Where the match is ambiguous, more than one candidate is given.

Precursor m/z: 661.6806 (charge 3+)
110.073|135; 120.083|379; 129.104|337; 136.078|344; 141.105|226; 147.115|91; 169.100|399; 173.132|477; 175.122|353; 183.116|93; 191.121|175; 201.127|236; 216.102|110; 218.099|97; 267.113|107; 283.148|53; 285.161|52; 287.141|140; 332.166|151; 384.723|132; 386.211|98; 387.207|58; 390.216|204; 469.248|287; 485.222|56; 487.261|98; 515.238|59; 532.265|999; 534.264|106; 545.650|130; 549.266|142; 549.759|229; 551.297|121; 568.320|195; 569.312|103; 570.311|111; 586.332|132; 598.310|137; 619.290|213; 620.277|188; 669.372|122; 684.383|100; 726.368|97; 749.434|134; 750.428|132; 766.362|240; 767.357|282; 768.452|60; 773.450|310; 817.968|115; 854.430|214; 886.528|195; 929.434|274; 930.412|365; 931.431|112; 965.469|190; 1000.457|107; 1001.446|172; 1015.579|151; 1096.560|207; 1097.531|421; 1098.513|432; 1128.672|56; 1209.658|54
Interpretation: AFEHLQQLELIKPMER at M+1
Confidence: 0.90
Calculated mass: 1981.0455 Da
Bond coverage: 10 of 15
From protein: Origin recognition complex subunit 4 (ORC4, O43929)
Organism: Homo sapiens
Annotation: y1 175.122; y4 532.265; y6 773.450; y7 886.528; y8 1015.579; y9 1128.672; y12²⁺ 749.434; y13²⁺ 817.968; y13³⁺ 545.650; b4 485.222; b5 598.310; b6 726.368; b7 854.430; b9 1096.560; b10 1209.658; y2-NH3 287.141; y4-NH3 515.238; y11-NH3²⁺ 684.383; a2 191.121; a5 570.311; H immonium 110.073; F immonium 120.083

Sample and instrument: The sample was prepared from Homo sapiens. The peptides result from digestion with trypsin. Fragmented using HCD.